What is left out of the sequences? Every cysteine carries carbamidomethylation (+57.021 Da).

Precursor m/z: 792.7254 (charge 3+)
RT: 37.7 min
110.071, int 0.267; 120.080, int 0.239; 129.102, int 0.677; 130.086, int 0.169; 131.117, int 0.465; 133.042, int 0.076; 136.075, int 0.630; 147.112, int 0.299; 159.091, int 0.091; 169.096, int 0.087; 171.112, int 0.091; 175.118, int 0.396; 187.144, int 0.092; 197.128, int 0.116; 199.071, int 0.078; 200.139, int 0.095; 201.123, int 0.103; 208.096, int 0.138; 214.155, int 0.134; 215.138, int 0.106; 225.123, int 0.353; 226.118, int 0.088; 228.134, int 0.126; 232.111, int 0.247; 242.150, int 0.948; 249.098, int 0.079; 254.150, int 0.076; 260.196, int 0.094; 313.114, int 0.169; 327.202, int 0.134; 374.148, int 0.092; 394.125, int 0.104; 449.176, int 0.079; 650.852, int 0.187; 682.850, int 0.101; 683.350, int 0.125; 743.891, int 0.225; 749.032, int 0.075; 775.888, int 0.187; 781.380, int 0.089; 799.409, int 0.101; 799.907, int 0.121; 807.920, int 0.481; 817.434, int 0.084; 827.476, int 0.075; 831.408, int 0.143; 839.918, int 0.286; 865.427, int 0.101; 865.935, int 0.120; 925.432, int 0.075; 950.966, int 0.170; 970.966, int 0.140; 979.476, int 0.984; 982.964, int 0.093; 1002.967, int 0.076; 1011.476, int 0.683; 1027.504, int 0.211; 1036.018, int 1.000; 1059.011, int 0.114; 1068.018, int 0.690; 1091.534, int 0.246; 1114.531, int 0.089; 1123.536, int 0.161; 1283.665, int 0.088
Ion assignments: 159.091 [imm(W)] | 175.118 [y1] | 214.155 [a2] | 225.123 [b2-NH3] | 228.134 [internal LGG] | 242.150 [b2] | 650.852 [y12-CH4SO²⁺] | 682.850 [y12²⁺] | 683.350 [y12²⁺ M+1] | 743.891 [y13-CH4SO²⁺] | 775.888 [y13²⁺] | 807.920 [y14-CH4SO²⁺] | 827.476 [y7-NH3] | 831.408 [y14-NH3²⁺] | 839.918 [y14²⁺] | 950.966 [y17-CH4SO²⁺] | 979.476 [y18-CH4SO²⁺] | 982.964 [y17²⁺] | 1002.967 [y18-NH3²⁺] | 1011.476 [y18²⁺] | 1036.018 [y19-CH4SO²⁺] | 1059.011 [y19-H2O²⁺] | 1068.018 [y19²⁺] | 1123.536 [y20-NH3²⁺]
Peptide matches:
1. LQLGGNDQWGNM(+15.99)TTGTELIRR: 0.90
Molecular formula: C99H162N32O34S | Error: -4.6 ppm | Protein: Tyrosine--tRNA ligase (tyrS, A0A2D3LHY2) | Residues: 192-212 | Organism: Prevotella intermedia

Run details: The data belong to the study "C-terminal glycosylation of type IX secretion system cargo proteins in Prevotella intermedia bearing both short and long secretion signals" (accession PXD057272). The sample was obtained from Prevotella intermedia ATCC 25611 = DSM 20706. Conditions of this sample: strain: ATCC 25611; medium: brain-heart infusion and tryptic soy broth with hemin, vitamin K and cysteine; time: 24 h growth. The enzyme used for digestion was trypsin. Measured on Orbitrap Fusion Lumos.